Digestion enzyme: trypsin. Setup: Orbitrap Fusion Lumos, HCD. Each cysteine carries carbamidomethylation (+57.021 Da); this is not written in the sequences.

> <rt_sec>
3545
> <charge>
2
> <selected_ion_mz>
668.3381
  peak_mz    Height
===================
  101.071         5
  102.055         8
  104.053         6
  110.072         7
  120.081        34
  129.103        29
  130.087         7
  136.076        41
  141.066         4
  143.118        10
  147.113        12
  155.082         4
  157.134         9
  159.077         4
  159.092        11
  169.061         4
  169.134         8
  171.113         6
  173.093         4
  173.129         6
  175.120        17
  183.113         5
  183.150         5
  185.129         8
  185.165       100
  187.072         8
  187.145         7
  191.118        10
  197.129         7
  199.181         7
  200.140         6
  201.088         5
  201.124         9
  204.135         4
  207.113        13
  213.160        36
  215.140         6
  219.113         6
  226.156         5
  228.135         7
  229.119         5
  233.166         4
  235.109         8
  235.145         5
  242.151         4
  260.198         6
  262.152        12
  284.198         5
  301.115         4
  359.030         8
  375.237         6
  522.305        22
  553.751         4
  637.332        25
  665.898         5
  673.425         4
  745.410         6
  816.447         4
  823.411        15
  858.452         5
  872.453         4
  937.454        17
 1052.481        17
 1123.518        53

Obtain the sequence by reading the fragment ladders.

Charge 2+ and m/z 668.3381 put the neutral mass of the precursor at 1334.662 Da.

y ladder, starting at 19.018 for water plus a proton, read from the C-terminus:
y1 175.120: +156.102 = R
y2 262.152: +87.032 = S
y3 375.237: +113.085 = L/I
y4 522.305: +147.068 = F
y5 637.332: +115.027 = D
y6 823.411: +186.079 = W
y7 937.454: +114.043 = N
y8 1052.481: +115.027 = D
y9 1123.518: +71.037 = A
Delta (MH+ - last y): 212.15 = a gap that fits L/I + V (order open)

b ladder, read from the N-terminal end, beginning with a proton (1.007):
b2 213.160: +212.153 = a gap that fits L/I + V (order open)
b3 284.198: +71.038 = A

Sequence with mass gaps: [gap 212.153]ADNWDFLSR. L stands for leucine or isoleucine, which have the same mass.

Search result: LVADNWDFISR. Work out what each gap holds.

LV weighs 212.152, for the gap of 212.153.
Whole peptide: calculated 1334.662 Da, measured 1334.662.

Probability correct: 99%
Ion assignments: 120.081 (immonium F) | 143.118 (internal VA-CO) | 159.077 (internal AD-CO) | 159.092 (immonium W) | 171.113 (internal VA) | 173.129 (internal IS-CO) | 175.120 (y1) | 183.113 (internal IS-H2O) | 185.165 (a2) | 187.072 (internal AD) | 201.124 (internal IS) | 213.160 (b2) | 262.152 (y2) | 284.198 (b3) | 301.115 (internal ADN) | 375.237 (y3) | 522.305 (y4) | 553.751 (y9-NH3++) | 637.332 (y5) | 823.411 (y6) | 937.454 (y7) | 1052.481 (y8) | 1123.518 (y9)